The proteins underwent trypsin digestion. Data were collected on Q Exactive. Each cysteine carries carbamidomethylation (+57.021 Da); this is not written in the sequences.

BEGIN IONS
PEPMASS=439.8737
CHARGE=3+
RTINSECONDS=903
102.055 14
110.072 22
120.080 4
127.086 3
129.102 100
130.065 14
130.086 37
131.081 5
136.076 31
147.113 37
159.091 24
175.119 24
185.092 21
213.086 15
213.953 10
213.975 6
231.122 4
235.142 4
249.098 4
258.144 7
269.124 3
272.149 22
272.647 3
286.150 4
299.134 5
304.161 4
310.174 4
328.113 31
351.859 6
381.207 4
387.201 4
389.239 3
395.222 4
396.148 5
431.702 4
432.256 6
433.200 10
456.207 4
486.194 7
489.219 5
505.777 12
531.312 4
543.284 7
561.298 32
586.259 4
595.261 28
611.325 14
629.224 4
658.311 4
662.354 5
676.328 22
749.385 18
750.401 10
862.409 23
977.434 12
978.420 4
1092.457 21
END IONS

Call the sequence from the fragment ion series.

Precursor (3+) at m/z 439.8737: neutral mass 1316.599 Da.

Take water plus a proton (19.018) as the start and read the y series from the C-terminus:
y1 147.113: +128.095 = K
y3 432.256: +285.143 = a mass that would fit E + R, or V + W
y4 561.298: +129.042 = E
y5 676.328: +115.030 = D
y6 862.409: +186.081 = W
y7 977.434: +115.025 = D
y8 1092.457: +115.023 = D
Gap between the last y ion and the whole peptide (MH+): 225.15 = a mass that would fit K + P

Partial sequence: <gap 225.15>DDWDE<gap 285.143>K.

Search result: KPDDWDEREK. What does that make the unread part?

KP accounts for the 225.15 gap (calc. 225.148).
RE accounts for the 285.143 gap (calc. 285.144).
Its calculated mass is 1316.600 Da, and the precursor gives 1316.599.

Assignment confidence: 0.99
Fragment annotation: 102.055 is immonium E | 129.102 is y_1-H2O | 130.086 is y_1-NH3 | 147.113 is y_1 | 159.091 is immonium W | 185.092 is int(PD-CO) | 213.086 is int(PD) | 258.144 is y_2-H2O | 272.149 is y_4-H2O²⁺ | 286.150 is int(ER) | 328.113 is int(PDD) | 431.702 is y_6²⁺ | 432.256 is y_3 | 456.207 is b_4 | 489.219 is y_7²⁺ | 543.284 is y_4-H2O | 561.298 is y_4 | 586.259 is b_9²⁺ | 595.261 is y_9²⁺ | 629.224 is int(PDDWD) | 658.311 is y_5-H2O | 676.328 is y_5 | 862.409 is y_6 | 977.434 is y_7 | 1092.457 is y_8